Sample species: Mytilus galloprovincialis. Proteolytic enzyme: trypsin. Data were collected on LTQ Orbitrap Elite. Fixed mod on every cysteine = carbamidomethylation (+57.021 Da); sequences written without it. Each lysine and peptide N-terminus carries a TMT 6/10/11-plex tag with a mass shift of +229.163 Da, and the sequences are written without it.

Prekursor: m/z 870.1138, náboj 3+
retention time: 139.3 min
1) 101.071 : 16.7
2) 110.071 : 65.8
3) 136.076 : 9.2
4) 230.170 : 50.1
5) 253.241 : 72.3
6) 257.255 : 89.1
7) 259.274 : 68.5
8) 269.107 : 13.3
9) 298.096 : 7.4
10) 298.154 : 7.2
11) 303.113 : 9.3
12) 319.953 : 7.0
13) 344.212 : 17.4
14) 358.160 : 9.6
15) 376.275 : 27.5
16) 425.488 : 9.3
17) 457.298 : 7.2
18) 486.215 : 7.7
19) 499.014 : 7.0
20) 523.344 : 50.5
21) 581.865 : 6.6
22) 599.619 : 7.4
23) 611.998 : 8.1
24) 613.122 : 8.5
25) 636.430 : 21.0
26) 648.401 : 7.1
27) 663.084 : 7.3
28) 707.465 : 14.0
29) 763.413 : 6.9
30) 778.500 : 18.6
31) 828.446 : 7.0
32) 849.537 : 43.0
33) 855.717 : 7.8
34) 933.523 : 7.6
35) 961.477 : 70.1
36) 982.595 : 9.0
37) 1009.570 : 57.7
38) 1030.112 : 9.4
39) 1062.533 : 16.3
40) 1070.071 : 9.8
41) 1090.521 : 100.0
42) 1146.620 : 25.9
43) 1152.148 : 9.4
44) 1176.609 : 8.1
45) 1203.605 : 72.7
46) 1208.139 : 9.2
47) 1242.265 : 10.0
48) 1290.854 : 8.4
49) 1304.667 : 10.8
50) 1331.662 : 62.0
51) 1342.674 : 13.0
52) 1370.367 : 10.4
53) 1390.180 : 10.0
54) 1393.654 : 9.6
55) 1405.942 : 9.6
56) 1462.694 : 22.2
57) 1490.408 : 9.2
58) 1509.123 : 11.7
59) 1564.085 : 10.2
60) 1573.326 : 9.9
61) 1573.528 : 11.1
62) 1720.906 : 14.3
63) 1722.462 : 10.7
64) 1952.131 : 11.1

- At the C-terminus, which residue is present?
  K, lysine.

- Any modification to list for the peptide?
  No modifications to list.

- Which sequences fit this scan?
  * NLNSSTDELQMHCAAAIFK 0.99

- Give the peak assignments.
  b8 (1090.521) | b9 (1203.605) | b7 (961.477) | imm(H) (110.071) | b10 (1331.662) | y7 (1009.570) | y2 (523.344) | cleaved tag (230.170) | y6 (849.537) | y1 (376.275) | y8 (1146.620) | b11 (1462.694) | y3 (636.430) | y5 (778.500) | b1 (344.212) | imm(Q) (101.071) | y4 (707.465) | MH internal (269.107) | precursor 2+ (1304.667) | DEL internal (358.160) | CAA internal (303.113) | HC internal (298.096) | b2 (457.298) | b6-H2O (828.446)